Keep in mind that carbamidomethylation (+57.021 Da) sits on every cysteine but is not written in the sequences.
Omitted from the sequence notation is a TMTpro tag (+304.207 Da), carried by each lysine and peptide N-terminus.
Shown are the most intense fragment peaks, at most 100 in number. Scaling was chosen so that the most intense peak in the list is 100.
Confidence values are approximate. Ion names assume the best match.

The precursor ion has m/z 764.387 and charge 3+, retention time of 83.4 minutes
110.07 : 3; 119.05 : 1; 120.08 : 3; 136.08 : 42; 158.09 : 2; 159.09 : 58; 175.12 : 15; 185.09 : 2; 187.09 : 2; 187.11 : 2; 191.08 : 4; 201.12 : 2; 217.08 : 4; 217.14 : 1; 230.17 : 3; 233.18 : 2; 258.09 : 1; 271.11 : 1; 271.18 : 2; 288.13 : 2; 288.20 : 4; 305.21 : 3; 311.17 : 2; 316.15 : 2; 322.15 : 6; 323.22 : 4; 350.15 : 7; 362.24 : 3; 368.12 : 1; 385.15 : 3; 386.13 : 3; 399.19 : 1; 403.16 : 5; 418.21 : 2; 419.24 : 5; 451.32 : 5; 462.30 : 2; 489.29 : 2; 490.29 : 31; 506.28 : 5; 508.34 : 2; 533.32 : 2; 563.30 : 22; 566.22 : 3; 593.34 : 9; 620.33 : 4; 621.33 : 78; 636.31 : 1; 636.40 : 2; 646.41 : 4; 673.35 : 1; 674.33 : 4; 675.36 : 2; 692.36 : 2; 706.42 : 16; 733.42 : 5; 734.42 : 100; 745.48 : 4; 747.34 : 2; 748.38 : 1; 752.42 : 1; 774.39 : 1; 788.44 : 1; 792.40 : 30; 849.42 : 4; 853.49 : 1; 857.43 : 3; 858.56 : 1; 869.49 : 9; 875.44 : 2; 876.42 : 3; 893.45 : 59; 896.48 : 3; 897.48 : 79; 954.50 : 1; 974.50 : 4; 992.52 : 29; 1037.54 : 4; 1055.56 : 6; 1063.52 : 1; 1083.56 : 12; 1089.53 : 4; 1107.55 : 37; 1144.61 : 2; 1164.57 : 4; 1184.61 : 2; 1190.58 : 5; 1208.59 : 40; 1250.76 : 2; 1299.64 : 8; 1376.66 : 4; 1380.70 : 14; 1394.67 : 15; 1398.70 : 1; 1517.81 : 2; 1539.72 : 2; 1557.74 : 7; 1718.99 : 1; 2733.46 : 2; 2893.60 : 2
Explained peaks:
y1 +R: 175.12
y2 +I: 288.20
y3 +M: 419.24
y4 +S: 506.28
y5 +G: 563.30
y7 +TQ: 792.40
y8 +T: 893.45
y9 +V: 992.52
y10 +D: 1107.55
y11 +T: 1208.59
y12 +W: 1394.67
y13 +Y: 1557.74
b1 +G: 362.24
b2 +Q: 490.29
b3 +M: 621.33
b4 +I: 734.42
b5 +Y: 897.48
b6 +W: 1083.56
b7 +T: 1184.61
b8 +D: 1299.64
b9 +V: 1398.70
y1-17: 158.09
y2-17: 271.18
y6-18: 673.35
y6-17: 674.33
y7-18: 774.39
y8-18: 875.44
y8-17: 876.42
y9-18: 974.50
y10-18: 1089.53
y11-18: 1190.58
y12-18: 1376.66
y13-18: 1539.72
b9-18: 1380.70
a2: 462.30
a3: 593.34
a4: 706.42
a5: 869.49
int VT: 201.12
int TD: 217.08
int WT: 288.13
int TDV: 316.15
int YW-28: 322.15
int YW: 350.15
int WTD-18: 385.15
int WTD: 403.16
int YWTD: 566.22
Y immonium: 136.08
W immonium: 159.09
tag ion: 305.21
Interpretation: GQMIYWTDVTTQGSMIR
ID confidence: confident, 99%
Close rivals: none
Theoretical neutral mass: 2290.1411 Da; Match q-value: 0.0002; From protein: Prolow-density lipoprotein receptor-related protein 1 (Lrp1, G3V928); Protein positions: 3069-3085; Measured neutral mass: 2290.139 Da; Order not shown by the fragments: T11-Q12

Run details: The sample under study is from Rattus norvegicus. The sample: material: hippocampus; time: aged (70 weeks old at start); tmt mix: ethanol gavage and water gavage rats; fraction: 9. The sample was digested using trypsin. The mass spectrometer was Q Exactive HF.